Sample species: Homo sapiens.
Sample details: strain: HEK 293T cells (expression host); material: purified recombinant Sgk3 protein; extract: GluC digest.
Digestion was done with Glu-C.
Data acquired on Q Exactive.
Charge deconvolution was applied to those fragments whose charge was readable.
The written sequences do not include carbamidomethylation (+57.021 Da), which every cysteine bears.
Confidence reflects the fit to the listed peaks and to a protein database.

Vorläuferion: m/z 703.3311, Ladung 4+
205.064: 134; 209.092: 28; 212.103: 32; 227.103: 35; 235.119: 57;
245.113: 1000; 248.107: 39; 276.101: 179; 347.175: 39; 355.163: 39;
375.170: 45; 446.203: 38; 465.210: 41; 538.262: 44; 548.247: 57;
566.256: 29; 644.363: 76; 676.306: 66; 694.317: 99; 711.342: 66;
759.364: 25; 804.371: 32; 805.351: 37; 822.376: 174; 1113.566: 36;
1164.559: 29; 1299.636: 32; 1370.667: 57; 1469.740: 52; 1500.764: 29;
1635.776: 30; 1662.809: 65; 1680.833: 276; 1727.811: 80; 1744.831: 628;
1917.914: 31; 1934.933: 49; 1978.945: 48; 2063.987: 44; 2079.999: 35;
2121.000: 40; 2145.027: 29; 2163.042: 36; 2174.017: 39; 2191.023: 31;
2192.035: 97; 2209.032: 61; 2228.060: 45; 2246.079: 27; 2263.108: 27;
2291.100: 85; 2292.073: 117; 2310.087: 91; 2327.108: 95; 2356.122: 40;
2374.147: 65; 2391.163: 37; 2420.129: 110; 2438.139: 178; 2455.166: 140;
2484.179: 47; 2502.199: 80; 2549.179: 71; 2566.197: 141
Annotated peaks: 245.113 y2 +PE | 205.064 b2 +M[Oxidation]G | 276.101 b3 +A | 375.170 b4 +V | 446.203 b5 +A | 1500.764 b16 | 1744.831 b18 +ED | 1978.945 b20 +PH | 2079.999 b21 +T | 2209.032 b22 +E | 2310.087 b23 +T | 2438.139 b24 +Q | 2566.197 b25 +Q | 227.103 y2-H2O | 355.163 y3-H2O | 212.103 b3-CH4SO | 1680.833 b18-CH4SO | 1727.811 b18-NH3 | 2145.027 b22-CH4SO | 2191.023 b22-H2O | 2246.079 b23-CH4SO | 2292.073 b23-H2O | 2374.147 b24-CH4SO | 2420.129 b24-H2O | 2502.199 b25-CH4SO | 2549.179 b25-NH3 | 248.107 a3 | 347.175 a4 | 235.119 internal PH | 465.210 internal PHTE | 566.256 internal PHTET | 694.317 internal PHTETQ
Putative IDs:
#1 M[Oxidation]GAVAADKGKKNAGNAEDPHTETQQPE | highly likely, 90%
Monoisotopic mass: 2809.2937 Da | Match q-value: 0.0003 | Protein's organism: Homo sapiens | Precursor neutral mass: 2809.295 Da